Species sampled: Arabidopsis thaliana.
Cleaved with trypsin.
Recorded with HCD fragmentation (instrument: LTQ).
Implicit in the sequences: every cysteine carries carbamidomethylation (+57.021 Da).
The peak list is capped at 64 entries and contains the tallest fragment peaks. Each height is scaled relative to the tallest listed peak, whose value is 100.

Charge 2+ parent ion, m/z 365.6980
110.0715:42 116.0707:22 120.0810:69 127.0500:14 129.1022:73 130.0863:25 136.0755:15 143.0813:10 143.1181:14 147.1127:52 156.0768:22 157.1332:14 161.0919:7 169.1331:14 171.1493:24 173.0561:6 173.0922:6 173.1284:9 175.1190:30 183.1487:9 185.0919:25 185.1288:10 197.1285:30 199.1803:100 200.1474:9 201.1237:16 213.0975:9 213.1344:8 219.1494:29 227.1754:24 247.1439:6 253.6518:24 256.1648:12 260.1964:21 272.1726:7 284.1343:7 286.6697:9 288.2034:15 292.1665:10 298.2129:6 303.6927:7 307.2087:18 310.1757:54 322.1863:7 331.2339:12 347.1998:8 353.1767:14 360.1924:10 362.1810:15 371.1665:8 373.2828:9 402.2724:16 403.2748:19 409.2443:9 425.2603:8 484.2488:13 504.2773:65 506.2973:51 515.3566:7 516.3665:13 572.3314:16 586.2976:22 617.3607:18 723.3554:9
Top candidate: FVLSAGH
Certainty: fairly high, 85%
Calculated monoisotopic mass: 729.3810 Da; Precursor mass error: +0.6 ppm; Share of listed intensity explained: 17%; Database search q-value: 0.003; Specificity: one end was not made by the enzyme
Peak assignments:
y1 +H 156.0768
y2 +G 213.0975
y3 +A 284.1343
y4 +S 371.1665
y5 +L 484.2488
y6++ +V 292.1665
b2 +FV 247.1439
a2 219.1494
H immonium 110.0715
F immonium 120.0810